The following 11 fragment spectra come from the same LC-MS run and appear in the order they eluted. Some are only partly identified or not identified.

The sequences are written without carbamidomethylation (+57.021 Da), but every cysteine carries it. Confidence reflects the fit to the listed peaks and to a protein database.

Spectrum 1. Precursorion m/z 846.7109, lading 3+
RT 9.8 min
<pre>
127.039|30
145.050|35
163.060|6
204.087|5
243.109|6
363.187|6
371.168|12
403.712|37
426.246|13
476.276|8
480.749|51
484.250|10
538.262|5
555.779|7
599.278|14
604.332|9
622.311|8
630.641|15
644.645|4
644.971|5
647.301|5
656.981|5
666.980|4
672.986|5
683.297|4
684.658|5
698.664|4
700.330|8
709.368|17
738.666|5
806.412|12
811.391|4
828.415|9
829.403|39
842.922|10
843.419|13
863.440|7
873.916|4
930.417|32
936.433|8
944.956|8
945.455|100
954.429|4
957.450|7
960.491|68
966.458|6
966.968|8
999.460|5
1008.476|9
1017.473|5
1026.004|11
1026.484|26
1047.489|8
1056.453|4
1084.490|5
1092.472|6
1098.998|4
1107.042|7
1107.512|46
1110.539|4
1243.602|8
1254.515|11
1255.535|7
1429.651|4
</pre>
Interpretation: no confident match

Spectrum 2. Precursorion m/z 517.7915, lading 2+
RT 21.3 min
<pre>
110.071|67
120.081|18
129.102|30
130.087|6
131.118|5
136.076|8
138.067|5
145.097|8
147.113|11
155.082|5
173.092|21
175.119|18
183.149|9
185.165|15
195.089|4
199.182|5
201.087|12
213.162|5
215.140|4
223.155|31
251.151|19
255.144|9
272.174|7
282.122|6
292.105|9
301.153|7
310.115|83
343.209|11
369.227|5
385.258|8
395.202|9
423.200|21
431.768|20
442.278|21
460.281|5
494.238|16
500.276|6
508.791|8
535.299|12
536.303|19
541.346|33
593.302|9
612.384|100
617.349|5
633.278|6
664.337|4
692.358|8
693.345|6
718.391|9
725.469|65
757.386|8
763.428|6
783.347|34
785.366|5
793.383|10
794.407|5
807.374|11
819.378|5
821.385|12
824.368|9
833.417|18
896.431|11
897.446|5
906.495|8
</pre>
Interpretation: unidentified

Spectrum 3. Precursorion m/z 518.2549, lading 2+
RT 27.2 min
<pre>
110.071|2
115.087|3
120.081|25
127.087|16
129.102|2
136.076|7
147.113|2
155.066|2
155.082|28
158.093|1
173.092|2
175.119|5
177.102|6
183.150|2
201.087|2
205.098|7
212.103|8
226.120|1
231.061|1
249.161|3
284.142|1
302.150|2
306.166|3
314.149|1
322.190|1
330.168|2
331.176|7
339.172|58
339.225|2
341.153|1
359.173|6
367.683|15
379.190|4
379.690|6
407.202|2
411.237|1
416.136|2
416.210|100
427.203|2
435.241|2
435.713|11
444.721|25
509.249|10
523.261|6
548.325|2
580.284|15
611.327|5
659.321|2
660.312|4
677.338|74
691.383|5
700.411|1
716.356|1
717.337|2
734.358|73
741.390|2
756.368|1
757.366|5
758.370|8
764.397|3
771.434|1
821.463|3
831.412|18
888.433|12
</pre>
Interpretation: none found

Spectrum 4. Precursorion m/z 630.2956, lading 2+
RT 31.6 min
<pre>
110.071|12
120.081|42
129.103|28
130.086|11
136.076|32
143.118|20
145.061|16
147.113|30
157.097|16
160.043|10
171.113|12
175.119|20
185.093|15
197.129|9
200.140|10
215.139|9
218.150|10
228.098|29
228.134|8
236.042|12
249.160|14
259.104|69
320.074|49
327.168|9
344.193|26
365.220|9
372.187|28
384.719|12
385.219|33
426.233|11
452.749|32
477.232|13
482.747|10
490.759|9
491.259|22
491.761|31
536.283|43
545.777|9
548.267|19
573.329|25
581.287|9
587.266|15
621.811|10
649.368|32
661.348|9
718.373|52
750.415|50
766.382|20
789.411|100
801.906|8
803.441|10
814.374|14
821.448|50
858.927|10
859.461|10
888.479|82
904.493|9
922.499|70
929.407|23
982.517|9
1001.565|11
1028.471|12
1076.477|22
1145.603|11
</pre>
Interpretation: unidentified
Part of the spectrum fits: SGNIVAGIANESK, charge 2, m/z 630.33; its peaks: 145.061 = b2+, 147.113 = y1+, 259.104 = b3+, 372.187 = b4+, 477.232 = y4+, 548.267 = y5+, 661.348 = y6+, 718.373 = y7+, 789.411 = y8+, 888.479 = y9+, 1001.565 = y10+

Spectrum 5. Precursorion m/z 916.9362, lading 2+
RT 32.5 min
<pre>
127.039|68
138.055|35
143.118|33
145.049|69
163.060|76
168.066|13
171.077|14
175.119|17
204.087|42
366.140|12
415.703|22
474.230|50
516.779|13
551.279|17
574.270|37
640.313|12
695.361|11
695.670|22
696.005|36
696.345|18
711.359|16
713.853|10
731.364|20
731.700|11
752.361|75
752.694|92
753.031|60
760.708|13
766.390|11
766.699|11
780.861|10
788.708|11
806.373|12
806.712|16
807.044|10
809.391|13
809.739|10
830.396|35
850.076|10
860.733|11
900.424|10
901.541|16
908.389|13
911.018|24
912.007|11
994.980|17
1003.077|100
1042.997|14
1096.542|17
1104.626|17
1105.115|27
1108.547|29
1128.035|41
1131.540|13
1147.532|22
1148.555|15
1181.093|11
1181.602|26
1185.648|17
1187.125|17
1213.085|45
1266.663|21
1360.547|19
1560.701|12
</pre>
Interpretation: no reliable match

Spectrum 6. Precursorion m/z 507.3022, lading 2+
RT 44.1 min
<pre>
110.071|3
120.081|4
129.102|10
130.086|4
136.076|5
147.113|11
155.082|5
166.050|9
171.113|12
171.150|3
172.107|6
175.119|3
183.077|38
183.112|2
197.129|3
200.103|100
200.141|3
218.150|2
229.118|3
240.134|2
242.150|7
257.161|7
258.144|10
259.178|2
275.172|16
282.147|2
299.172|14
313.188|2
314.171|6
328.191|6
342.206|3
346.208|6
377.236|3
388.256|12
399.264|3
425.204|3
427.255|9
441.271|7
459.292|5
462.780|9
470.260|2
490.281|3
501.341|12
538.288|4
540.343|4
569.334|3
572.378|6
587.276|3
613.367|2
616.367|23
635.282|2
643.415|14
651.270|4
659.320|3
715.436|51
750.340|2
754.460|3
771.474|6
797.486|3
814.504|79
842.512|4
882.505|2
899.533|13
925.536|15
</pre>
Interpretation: AQVVDLLQK (firm, 98%)
PTMs: none
Theoretical neutral mass: 1012.5917 Da
Backbone bonds with an ion: 7 of 8
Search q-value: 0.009
Protein match: Golgb1 protein (Golgb1, B2RWW2)
Protein positions: 280-288
Fragment ions: 147.113 = y1+, 275.172 = y2+, 388.256 = y3+, 501.341 = y4+, 616.367 = y5+, 715.436 = y6+, 814.504 = y7+, 200.103 = b2+, 299.172 = b3+, 129.102 = y1-H2O+, 130.086 = y1-NH3+, 257.161 = y2-H2O+, 258.144 = y2-NH3+, 925.536 = y8-NH3+, 462.780 = y8-H2O++, 183.077 = b2-NH3+, 282.147 = b3-NH3+, 172.107 = a2+, 229.118 = int(DL), 314.171 = int(VVD), 427.255 = int(VVDL), 441.271 = int(VDLL), 470.260 = int(DLLQ)
Further peaks fit a co-eluting peptide: LGAQALLGAAK, charge 2, m/z 506.81; its peaks: 171.113 = b2+, 218.150 = y2+, 242.150 = b3+, 346.208 = y4+, 459.292 = y5+, 572.378 = y6+, 643.415 = y7+, 771.474 = y8+, 842.512 = y9+, 899.533 = y10+

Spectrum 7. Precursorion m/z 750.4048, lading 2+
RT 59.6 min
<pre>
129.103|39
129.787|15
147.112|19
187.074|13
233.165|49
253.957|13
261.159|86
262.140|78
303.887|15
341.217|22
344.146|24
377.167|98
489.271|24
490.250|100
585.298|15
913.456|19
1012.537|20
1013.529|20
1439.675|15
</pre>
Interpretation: no reliable match

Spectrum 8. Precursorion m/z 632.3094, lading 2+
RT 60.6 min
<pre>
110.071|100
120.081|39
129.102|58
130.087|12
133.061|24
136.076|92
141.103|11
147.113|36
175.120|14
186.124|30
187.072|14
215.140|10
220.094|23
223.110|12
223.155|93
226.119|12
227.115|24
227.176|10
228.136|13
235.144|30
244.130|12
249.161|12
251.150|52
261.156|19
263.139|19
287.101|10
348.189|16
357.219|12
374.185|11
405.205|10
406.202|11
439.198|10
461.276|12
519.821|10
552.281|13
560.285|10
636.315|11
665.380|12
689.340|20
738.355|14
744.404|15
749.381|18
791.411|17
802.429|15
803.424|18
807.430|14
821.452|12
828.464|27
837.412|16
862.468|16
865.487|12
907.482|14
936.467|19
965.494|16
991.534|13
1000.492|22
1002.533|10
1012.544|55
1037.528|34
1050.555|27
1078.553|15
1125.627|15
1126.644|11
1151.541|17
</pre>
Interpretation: HITSEEFCLK (speculative, 25%) or VYYVSEMMLK as its M+1 isotope (speculative, 20%)
The fragments do not clearly separate these candidates.
Fragment ions, taking the likeliest candidate: 147.113 = y1+, 251.150 = b2+, 129.102 = y1-H2O+, 130.087 = y1-NH3+, 223.155 = a2+, 110.071 = Imm-H, 120.081 = Imm-F

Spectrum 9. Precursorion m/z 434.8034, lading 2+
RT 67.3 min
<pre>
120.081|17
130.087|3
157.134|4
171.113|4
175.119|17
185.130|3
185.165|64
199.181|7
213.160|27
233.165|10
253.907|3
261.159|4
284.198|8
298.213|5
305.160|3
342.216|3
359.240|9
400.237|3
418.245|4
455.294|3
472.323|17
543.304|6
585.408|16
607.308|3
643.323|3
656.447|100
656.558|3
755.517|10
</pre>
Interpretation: LVALLLAR (good, 95%)
PTMs: none
Theoretical neutral mass: 867.5906 Da
Backbone bonds with an ion: 6 of 7
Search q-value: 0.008
Protein match: A-kinase anchoring protein 17A (Akap17a, A0AAA9WW07)
Protein positions: 494-501
Fragment ions: 175.119 = y1+, 359.240 = y3+, 472.323 = y4+, 585.408 = y5+, 656.447 = y6+, 755.517 = y7+, 213.160 = b2+, 284.198 = b3+, 342.216 = y3-NH3+, 455.294 = y4-NH3+, 185.165 = a2+, 157.134 = int(AL-CO), 171.113 = int(VA), 185.130 = int(AL), 298.213 = int(ALL)

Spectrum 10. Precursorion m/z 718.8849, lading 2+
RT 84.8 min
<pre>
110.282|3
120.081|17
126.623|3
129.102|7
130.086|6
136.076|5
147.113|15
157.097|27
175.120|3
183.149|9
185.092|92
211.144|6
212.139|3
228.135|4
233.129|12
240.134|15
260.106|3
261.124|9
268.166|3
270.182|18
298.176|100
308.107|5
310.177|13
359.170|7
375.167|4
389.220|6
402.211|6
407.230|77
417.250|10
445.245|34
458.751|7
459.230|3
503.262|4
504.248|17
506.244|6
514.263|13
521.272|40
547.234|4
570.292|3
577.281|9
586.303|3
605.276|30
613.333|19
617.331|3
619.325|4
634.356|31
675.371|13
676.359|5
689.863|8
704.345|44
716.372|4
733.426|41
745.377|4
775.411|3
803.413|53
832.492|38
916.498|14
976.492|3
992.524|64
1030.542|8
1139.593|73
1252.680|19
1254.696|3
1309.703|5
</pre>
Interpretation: no peptide assigned

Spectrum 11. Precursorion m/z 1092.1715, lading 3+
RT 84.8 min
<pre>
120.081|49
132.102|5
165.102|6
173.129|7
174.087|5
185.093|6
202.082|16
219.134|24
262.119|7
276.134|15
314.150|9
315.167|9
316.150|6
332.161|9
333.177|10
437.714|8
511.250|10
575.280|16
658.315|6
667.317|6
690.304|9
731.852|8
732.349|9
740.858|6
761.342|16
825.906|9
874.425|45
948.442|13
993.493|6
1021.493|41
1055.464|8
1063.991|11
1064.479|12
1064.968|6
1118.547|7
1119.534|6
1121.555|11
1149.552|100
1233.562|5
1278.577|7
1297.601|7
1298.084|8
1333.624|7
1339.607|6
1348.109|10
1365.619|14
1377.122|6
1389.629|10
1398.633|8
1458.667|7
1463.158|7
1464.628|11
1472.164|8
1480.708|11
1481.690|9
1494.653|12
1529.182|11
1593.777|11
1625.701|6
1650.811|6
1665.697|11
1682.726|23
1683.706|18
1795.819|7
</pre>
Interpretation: unknown

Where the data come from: The sample was sourced from Mus musculus. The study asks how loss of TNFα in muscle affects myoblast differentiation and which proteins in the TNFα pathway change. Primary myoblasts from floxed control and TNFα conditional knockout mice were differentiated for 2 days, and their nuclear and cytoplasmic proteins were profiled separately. Sample details: material: primary myoblasts; genotype: floxed control (Tnf flox); time: 2 days differentiation; extract: nuclear protein fraction. The protein sample was treated with trypsin for digestion. Precursors were fragmented using HCD; instrument: Orbitrap Exploris 480.